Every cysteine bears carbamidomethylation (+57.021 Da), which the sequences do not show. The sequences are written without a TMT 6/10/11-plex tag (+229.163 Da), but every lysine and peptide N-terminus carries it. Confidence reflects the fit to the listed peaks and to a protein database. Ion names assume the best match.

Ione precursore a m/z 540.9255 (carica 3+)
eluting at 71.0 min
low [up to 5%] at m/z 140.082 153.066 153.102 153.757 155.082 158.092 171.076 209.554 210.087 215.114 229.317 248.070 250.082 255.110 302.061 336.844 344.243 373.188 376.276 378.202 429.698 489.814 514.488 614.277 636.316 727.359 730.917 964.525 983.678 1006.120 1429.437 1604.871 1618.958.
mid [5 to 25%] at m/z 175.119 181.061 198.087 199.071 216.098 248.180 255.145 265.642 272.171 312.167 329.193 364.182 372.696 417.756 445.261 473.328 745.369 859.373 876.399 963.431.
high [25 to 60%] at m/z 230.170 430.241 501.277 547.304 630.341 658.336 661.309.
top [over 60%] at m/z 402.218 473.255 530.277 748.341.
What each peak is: 530.28 = b(4) | 748.34 = y(7) | 473.26 = b(3) | 402.22 = b(2) | 658.34 = b(5) | 661.31 = y(6) | 501.28 = y(5) | 430.24 = y(4) | 230.17 = cleaved tag | 630.34 = a(5) | 329.19 = y(3) | 963.43 = y(9) | 255.15 = y(2)-NH3 | 312.17 = y(3)-NH3 | 859.37 = y(8)-NH3 | 272.17 = y(2) | 216.10 = int. QS | 445.26 = a(3) | 876.40 = y(8) | 745.37 = b(6) | 175.12 = y(1) | 198.09 = int. QS-H2O | 429.70 = y(8)-H2O²⁺ | 727.36 = b(6)-H2O | 248.07 = int. SC | 158.09 = y(1)-NH3 | 155.08 = int. GP
Assignment: GDAGQSQSCATGPR, firm, 99%
Mods: only the fixed ones
Formula: C60[13C]4H106N21[15N]O25S
Mass error: +1.4 ppm
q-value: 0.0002
Observed mass: 1619.755 Da
Residues the ladder does not order: G1-D2

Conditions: The sample material stems from Homo sapiens. Experimental condition: material: lung tissue; clinical group: never-smoker lung adenocarcinoma without EGFR or ALK alteration; extract: tryptic peptides, high-pH reversed-phase fraction, global proteome; fraction: 9. Digest: trypsin. MS2 spectra: HCD, acquired on Q Exactive.